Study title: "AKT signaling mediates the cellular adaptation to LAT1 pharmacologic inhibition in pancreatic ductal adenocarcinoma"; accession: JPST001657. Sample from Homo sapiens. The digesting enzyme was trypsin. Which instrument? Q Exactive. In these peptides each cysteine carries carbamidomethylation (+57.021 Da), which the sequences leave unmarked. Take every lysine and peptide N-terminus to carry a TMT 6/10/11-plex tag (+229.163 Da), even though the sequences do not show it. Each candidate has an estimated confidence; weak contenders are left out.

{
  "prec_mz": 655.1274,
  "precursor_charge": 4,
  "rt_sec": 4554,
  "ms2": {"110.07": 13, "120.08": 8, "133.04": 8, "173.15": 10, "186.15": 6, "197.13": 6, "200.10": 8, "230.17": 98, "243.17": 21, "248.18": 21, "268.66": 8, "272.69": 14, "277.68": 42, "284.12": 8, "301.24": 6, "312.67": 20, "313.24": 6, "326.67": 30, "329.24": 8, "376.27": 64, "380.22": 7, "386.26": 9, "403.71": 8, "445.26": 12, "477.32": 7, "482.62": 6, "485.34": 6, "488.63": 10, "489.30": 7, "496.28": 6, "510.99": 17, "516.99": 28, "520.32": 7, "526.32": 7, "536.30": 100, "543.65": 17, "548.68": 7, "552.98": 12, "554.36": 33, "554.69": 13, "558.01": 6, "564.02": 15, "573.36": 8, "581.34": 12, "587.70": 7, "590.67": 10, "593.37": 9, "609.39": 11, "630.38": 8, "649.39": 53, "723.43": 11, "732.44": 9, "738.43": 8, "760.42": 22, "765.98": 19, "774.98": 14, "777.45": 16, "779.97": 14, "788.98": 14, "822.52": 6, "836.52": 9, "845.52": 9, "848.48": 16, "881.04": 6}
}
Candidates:
* VRS[Phospho]PGPKPEGLLAQLCK, 99%
Mods: phosphorylation on S3
Chemical formula: C105[13C]12H201N27[15N]3O32PS
Calculated mass: 2616.4795 Da
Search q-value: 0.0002
Protein: Centrosome-associated protein 350 (CEP350, Q5VT06)
Protein positions: 937-953
Protein's organism: Homo sapiens
Precursor neutral mass: 2616.480 Da
Annotation:
376.27 → y1
536.30 → y2
268.66 → y2++
649.39 → y3
777.45 → y4
848.48 → y5
329.24 → b1
485.34 → b2
243.17 → b2++
326.67 → b3++
403.71 → b5++
496.28 → b9+++
552.98 → b11+++
590.67 → b12+++
760.42 → y4-NH3
554.36 → b3-H3PO4
277.68 → b3-H3PO4++
723.43 → b10-H3PO4++
779.97 → b11-H3PO4++
836.52 → b12-H3PO4++
301.24 → a1
200.10 → AQ internal
284.12 → PEG internal
609.39 → PGPK internal
738.43 → PKPEG internal
133.04 → immonium C(cam)
230.17 → whole tag